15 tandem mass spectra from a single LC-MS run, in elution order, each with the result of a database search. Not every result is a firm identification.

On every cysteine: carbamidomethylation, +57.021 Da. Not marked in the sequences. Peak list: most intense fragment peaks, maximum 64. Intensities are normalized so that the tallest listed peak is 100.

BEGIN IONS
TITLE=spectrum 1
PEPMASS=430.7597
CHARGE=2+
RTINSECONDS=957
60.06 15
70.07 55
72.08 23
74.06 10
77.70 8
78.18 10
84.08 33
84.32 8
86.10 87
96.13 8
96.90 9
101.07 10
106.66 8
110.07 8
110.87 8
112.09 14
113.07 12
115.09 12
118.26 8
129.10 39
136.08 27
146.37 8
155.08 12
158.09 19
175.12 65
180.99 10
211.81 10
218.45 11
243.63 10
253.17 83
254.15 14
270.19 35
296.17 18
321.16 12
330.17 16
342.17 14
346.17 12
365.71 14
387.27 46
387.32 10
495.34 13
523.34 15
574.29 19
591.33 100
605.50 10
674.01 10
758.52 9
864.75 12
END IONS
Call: no reliable match

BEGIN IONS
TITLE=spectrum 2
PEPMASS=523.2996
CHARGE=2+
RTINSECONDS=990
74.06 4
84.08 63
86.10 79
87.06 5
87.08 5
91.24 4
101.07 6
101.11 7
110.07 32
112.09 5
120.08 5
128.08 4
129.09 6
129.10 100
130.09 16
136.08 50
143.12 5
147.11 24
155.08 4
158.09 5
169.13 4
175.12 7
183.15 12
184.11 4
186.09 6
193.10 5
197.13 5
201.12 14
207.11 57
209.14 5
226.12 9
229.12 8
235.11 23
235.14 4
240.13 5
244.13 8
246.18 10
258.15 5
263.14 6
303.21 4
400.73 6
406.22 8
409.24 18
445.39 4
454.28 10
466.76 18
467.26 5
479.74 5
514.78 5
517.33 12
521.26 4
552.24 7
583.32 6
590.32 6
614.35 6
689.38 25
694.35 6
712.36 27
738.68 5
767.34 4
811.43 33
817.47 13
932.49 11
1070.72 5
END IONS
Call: IDKGDIGTVK, probable
PTMs: none
Formula: C45H80N12O16
Calculated monoisotopic mass: 1044.5815 Da
Fragment annotation:
immonium T	74.06
immonium K-NH3	84.08
immonium L/I	86.10
immonium K	101.11
y1-H2O	129.10
y1-NH3	130.09
y1	147.11
a2	201.12
b2	229.12
y2	246.18
y8-NH3²⁺	400.73
y8²⁺	409.24
y9²⁺	466.76
p-NH3²⁺	514.78
y5	517.33
y6-H2O	614.35
y7	689.38
y8	817.47
y9	932.49

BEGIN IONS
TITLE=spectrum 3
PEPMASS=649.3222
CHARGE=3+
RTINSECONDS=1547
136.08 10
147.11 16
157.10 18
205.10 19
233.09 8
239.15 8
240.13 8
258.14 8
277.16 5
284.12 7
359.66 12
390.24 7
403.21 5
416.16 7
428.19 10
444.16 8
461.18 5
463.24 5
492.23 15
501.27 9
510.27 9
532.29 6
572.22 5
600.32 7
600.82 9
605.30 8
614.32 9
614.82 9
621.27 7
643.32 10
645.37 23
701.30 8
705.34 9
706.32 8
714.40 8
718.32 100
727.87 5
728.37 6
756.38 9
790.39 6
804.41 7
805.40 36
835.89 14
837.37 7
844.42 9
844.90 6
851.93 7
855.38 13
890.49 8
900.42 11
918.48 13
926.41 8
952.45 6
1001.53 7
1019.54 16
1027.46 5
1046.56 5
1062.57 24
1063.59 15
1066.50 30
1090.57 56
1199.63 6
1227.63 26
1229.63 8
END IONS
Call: VREFLCLTAHPEGCQK via the M+1 peak, probable
PTMs: only the fixed ones
Formula: C83H133N25O25S2
Calculated monoisotopic mass: 1943.9346 Da
Fragment annotation:
y1	147.11
b2-NH3	239.15
y2-NH3	258.14
internal PEG	284.12
y6²⁺	359.66
b6²⁺	403.21
y7²⁺	428.19
internal PEGC	444.16
y4	492.23
b8-H2O²⁺	501.27
b8²⁺	510.27
b4	532.29
internal PEGCQ	572.22
b10²⁺	614.32
b10²⁺+i	614.82
y5	621.27
p-NH3³⁺	643.32
b5	645.37
y6-NH3	701.30
y6	718.32
b6	805.40
b14²⁺	835.89
y7-H2O	837.37
y7	855.38
a7	890.49
b7	918.48
y8	926.41
b8-H2O	1001.53
b8	1019.54
y9	1027.46
a9	1062.57
b9	1090.57
b10	1227.63

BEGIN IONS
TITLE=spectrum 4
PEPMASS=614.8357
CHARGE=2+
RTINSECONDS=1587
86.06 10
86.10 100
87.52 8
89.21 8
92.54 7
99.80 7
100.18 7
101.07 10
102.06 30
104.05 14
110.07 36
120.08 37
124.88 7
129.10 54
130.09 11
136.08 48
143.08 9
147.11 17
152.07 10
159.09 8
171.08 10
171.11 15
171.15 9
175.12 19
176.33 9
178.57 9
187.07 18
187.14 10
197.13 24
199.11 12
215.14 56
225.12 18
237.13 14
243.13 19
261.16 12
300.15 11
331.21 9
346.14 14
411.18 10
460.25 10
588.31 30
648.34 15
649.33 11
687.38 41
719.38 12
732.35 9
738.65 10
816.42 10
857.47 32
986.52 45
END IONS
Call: EIEGLVQEGVR, probable
PTMs: none
Formula: C52H89N15O19
Calculated monoisotopic mass: 1227.6459 Da
Fragment annotation:
immonium L/I	86.10
immonium Q	101.07
a1	102.06
internal GL	171.11
y1	175.12
internal EG	187.07
a2	215.14
b2-H2O	225.12
b2	243.13
internal IEG	300.15
y3	331.21
b4-H2O	411.18
y4	460.25
y5	588.31
y6	687.38
y8	857.47
y9	986.52

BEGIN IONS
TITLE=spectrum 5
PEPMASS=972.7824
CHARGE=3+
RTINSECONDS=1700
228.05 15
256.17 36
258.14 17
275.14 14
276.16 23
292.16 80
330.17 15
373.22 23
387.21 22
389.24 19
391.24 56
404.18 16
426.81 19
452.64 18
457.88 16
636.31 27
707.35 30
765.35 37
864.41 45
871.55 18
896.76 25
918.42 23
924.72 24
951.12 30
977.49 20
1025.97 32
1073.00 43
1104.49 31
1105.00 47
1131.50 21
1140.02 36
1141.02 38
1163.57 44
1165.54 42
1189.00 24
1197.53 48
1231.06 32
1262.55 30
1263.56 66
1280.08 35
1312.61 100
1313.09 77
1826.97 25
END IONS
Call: unassigned
Some peaks fit a peptide that may have been co-isolated: YKVMNAPERM(+15.99)EEEQGEIVECSIEK, 3+, precursor 972.12. Ions: y2 276.16, b2 292.16, b3 391.24, b6 707.35, y7 864.41, y8 977.49, y10 1163.57

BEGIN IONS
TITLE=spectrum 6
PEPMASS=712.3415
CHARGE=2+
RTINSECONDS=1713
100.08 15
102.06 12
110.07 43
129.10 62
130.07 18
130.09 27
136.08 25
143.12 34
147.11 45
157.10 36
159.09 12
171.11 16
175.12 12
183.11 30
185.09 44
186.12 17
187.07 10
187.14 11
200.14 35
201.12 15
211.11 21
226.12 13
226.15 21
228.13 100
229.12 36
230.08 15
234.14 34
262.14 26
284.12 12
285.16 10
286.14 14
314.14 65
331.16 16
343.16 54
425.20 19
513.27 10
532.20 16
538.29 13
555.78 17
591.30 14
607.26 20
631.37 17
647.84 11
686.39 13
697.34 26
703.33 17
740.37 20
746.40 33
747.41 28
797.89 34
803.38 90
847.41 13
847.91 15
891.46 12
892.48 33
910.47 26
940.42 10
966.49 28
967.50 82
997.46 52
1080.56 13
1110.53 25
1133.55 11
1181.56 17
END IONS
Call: not identified

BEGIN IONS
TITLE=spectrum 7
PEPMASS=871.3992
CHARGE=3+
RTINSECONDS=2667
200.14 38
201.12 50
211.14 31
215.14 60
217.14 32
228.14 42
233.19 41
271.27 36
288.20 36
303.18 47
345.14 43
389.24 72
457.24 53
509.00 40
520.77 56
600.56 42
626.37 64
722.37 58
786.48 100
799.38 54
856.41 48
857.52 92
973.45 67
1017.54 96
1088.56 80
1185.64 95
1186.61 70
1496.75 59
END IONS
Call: no peptide assigned

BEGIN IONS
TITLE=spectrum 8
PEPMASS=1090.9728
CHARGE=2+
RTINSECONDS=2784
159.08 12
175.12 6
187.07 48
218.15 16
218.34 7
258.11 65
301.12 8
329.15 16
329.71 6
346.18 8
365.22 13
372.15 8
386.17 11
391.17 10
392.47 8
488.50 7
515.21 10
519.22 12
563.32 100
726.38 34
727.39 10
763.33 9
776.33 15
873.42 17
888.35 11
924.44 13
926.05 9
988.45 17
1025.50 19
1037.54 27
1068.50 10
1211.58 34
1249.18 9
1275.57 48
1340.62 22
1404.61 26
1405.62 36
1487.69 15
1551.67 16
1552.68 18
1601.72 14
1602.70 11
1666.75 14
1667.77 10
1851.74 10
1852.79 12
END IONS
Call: unassigned

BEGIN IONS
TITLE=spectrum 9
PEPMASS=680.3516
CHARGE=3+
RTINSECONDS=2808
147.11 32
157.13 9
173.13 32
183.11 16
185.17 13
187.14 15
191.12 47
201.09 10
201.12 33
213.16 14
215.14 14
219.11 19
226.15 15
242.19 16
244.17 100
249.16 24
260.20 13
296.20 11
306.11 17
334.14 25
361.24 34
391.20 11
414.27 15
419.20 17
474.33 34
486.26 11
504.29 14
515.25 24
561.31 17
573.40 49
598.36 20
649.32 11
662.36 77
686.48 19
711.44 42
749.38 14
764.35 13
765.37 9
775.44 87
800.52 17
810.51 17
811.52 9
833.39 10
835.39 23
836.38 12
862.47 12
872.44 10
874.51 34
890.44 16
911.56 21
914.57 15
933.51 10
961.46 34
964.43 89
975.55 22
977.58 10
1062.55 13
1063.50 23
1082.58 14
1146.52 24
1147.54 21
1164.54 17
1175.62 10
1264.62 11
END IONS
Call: not identified
Some peaks fit a peptide that may have been co-isolated: LKDEYDAEVTVLTM(+15.99)GLPK, 3+, precursor 680.02. Ions: y1 147.11, b2 242.19, y2 244.17, y4 414.27, b4 486.26, y5 561.31, b5 649.32, y6 662.36, b6 764.35, y7 775.44, y8 874.51, b8 964.43, y9 975.55, b10 1164.54

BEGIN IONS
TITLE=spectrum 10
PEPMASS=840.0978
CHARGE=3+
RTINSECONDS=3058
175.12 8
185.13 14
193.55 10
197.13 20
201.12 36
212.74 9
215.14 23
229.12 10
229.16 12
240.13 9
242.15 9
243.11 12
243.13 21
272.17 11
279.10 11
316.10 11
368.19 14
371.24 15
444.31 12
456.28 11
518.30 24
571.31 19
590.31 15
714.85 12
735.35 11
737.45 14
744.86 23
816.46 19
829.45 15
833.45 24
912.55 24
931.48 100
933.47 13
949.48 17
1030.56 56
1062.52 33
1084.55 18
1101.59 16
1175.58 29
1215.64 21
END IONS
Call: none found

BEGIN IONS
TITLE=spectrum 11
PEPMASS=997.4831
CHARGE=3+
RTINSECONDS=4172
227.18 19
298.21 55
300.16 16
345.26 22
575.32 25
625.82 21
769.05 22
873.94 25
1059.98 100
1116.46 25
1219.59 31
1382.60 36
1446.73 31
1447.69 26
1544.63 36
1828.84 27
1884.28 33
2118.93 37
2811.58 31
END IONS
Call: unassigned

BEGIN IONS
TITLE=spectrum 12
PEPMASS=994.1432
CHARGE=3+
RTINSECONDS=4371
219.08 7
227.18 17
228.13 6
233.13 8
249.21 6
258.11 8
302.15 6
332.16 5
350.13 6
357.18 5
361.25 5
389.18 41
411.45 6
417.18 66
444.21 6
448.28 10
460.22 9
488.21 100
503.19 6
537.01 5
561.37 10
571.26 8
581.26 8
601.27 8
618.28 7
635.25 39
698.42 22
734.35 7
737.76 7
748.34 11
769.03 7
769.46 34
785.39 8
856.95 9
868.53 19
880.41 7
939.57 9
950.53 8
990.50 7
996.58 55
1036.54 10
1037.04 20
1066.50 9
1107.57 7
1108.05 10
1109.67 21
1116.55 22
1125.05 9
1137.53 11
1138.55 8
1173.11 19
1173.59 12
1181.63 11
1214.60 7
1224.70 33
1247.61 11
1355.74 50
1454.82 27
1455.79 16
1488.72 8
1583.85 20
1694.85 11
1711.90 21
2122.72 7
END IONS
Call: no peptide assigned

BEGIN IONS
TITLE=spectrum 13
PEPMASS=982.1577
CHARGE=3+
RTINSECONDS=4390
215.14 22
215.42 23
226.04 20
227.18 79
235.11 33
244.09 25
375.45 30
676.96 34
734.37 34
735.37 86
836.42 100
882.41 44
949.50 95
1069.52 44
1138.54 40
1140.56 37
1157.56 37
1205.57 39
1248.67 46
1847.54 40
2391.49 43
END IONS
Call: YAIETGVTCLTSLDTADALLTSLESGSR, possible
Fragment annotation:
internal LT	215.14
internal LL	227.18
b2	235.11
b7	734.37
y7	735.37
y8	836.42
y9	949.50

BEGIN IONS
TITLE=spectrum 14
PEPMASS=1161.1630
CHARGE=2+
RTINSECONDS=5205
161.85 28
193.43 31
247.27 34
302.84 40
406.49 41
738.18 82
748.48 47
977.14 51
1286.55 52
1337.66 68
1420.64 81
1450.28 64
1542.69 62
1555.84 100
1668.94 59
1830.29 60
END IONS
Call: LGAGQLLLLADKGYETFASLIK, possible
Fragment annotation:
b8-H2O	748.48
y14	1555.84
y15	1668.94

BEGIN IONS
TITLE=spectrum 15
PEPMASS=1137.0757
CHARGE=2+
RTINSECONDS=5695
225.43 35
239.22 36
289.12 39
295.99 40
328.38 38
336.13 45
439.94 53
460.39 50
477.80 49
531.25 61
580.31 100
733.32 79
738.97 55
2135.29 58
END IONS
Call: (-17.03)-QVIANAISNAVSYLLSDPSGDR, unlikely
Fragment annotation:
y5	531.25
b6	580.31
y7	733.32

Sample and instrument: Species in the dataset: Anaerostipes caccae and Pseudoramibacter alactolyticus. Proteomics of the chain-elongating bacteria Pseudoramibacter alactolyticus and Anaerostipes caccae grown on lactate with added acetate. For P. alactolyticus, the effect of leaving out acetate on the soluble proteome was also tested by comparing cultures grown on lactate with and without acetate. Mid-exponential cell pellets lysed by bead beating in deoxycholate/B-PER, TCA precipitation, reduction/alkylation, trypsin digestion, C18 tip cleanup; label-free nanoLC-MS/MS on Q Exactive, C18, positive mode, Top10 DDA. Sample conditions: material: cells; time: mid-exponential phase. The proteins had been digested by trypsin. How were the spectra acquired? On Q Exactive, using HCD.